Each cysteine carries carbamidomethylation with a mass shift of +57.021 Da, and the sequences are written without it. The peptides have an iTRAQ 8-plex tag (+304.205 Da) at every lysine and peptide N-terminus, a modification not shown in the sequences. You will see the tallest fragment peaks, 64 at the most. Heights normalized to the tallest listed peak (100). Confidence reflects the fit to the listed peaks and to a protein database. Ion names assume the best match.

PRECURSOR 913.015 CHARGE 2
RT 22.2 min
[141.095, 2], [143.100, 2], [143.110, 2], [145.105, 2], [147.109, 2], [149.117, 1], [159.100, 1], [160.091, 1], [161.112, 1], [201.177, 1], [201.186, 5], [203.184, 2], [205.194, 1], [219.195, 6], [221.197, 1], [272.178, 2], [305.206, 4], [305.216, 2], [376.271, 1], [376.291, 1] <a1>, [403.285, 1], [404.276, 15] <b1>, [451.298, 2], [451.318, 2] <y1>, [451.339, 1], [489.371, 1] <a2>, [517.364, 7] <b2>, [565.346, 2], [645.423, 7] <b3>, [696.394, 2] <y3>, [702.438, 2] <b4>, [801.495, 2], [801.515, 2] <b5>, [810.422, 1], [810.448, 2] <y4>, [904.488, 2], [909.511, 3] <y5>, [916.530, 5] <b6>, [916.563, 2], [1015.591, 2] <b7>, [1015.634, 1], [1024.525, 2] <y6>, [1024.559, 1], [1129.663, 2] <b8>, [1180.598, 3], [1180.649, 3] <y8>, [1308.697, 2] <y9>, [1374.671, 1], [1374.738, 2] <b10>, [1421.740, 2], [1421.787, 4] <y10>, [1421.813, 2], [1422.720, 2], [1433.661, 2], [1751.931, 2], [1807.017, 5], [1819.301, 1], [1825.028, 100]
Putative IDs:
#1 VLQGVDVNMNK | high, 99%
Mods: only the fixed ones
Share of listed intensity explained: 27%
Backbone bonds with an ion: 9 of 10
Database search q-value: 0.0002
Neutral mass: 1824.015 Da

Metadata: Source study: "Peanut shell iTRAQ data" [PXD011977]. The analysed material came from Arachis hypogaea. Conditions of this sample: run type: fraction series; material: shell; extract: high-pH reversed-phase peptide fraction; itraq channels: mixed treatment conditions. Proteins were subjected to digestion with trypsin. Data acquired on TripleTOF 5600.